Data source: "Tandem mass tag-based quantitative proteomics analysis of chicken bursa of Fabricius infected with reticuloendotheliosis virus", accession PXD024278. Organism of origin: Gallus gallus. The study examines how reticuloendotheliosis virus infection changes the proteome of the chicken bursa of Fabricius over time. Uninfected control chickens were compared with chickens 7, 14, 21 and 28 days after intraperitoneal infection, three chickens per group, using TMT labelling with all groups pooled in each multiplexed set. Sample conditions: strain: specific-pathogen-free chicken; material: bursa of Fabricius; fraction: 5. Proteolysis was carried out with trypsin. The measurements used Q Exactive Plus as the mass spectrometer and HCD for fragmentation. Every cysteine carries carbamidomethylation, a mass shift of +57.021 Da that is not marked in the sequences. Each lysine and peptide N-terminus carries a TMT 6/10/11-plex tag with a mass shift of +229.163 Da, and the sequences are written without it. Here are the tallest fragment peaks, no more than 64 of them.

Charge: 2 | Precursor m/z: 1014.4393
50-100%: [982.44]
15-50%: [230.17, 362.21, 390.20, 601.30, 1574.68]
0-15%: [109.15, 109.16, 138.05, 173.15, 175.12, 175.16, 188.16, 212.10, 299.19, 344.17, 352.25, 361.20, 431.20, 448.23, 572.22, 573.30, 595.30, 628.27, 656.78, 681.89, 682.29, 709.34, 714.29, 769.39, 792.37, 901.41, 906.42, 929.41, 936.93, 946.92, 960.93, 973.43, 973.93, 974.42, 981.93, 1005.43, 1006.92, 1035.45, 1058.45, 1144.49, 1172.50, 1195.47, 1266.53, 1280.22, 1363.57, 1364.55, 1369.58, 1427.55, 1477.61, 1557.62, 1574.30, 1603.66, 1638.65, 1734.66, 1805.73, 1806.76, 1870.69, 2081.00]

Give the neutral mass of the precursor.
2026.864 Da. Working: subtract the proton mass 1.00728 from the m/z, then multiply by 2.

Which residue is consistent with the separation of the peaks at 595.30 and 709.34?
A residue mass of 114.04, that of asparagine (N), matches the observed gap of 114.04.

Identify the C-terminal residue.
Arginine (R)

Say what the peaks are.
  175.12 y1
  361.20 y2
  448.23 y3
  595.30 y4
  709.34 y5
  714.29 y11^2
  390.20 b1
  601.30 b3
  769.39 b5
  929.41 b6
  1058.45 b7
  1172.50 b8
  344.17 y2-NH3
  431.20 y3-NH3
  906.42 y7-CH4SO
  1266.53 y10-CH4SO
  1363.57 y11-CH4SO
  682.29 y11-CH4SO^2
  1574.68 y13-CH4SO
  1369.58 b10-CH4SO
  362.21 a1
  573.30 a3
  982.44 prec-CH4SO^2
  1005.43 prec-H2O^2
  572.22 internal PACEN
  230.17 whole tag

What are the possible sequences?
{"CPNPACENM(+15.99)NFSWR": "secure, 99%"}